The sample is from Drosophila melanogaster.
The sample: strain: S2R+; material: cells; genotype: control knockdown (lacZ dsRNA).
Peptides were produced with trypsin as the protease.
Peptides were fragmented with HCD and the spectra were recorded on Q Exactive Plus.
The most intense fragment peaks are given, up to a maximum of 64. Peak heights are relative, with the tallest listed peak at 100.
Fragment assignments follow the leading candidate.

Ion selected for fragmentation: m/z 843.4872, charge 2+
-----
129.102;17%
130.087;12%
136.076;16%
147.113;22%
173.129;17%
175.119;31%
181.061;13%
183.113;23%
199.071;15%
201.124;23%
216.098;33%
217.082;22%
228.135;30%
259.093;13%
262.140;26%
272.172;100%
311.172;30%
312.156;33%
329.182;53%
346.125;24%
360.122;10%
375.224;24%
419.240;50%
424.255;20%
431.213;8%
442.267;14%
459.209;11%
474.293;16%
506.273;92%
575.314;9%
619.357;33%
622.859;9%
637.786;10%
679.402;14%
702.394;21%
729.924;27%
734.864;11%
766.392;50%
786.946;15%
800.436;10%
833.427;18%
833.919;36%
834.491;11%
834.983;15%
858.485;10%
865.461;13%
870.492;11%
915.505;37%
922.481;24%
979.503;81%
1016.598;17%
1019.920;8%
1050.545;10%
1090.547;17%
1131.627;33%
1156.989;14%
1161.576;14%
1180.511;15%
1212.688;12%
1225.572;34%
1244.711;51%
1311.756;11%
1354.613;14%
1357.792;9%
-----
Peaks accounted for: y1-H2O = 129.102, y1-NH3 = 130.087, y1 = 147.113, b2 = 228.135, y2 = 262.140, b3-H2O = 311.172, b3-NH3 = 312.156, b3 = 329.182, y3 = 375.224, b4-H2O = 424.255, b4 = 442.267, y4 = 474.293, y11++ = 622.859, y12++ = 679.402, y13++ = 729.924, y14++ = 786.946, precursor-H2O++ = 834.491, precursor-NH3++ = 834.983, y9 = 1016.598, y10 = 1131.627, b11 = 1212.688, y11 = 1244.711, b12 = 1311.756, y12 = 1357.792
Interpretation: LNTILDSDKVIVLDK
Confidence in the match: 0.99
Other candidates: n/a
PTMs: none
Formula: C75H132N18O25
Intensity explained: 34%
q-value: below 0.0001
Species: Drosophila melanogaster
Stretches of unproven order: S7-I11